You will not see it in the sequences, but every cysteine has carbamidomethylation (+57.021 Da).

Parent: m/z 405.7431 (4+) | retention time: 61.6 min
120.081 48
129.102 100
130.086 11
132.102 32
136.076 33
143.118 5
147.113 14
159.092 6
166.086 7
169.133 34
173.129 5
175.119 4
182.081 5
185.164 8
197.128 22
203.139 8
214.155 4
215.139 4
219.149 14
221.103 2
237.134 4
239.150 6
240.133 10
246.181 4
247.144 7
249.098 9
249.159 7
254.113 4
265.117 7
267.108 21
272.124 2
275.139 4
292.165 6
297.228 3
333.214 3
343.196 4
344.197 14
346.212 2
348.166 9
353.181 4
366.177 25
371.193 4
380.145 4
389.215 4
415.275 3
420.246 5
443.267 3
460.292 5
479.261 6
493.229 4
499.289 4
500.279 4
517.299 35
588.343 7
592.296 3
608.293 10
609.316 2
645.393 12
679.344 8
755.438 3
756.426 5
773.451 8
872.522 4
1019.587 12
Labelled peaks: y1 (147.11); y2 (246.18); y3 (333.21); y4 (420.25); y5 (517.30); y6 (645.39); y7 (773.45); y8 (872.52); y9 (1019.59); y1-H2O (129.10); y1-NH3 (130.09); y5-H2O (499.29); y7-H2O (755.44); y7-NH3 (756.43); a2 (249.16); internal-PSS-H2O (254.11); internal-PSS (272.12); internal-PVF (344.20); internal-VFV (346.21); internal-PSSV (371.19); internal-YKP (389.22); internal-PVFV (443.27); imm F (120.08); imm Y (136.08)
Leading candidate: LYKPVFVQKPSSVK 99%
Modified residues: none; Chemical formula: C78H126N18O19; Backbone bonds with an ion: 9 of 13; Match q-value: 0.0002; From protein: Titin isoform X1 (ttn.1, A0AC58GHJ4); Neutral mass: 1618.943 Da

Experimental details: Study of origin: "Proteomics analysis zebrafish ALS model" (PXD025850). Origin (species): Danio rerio. The digesting enzyme was trypsin. Spectrometer: Q Exactive.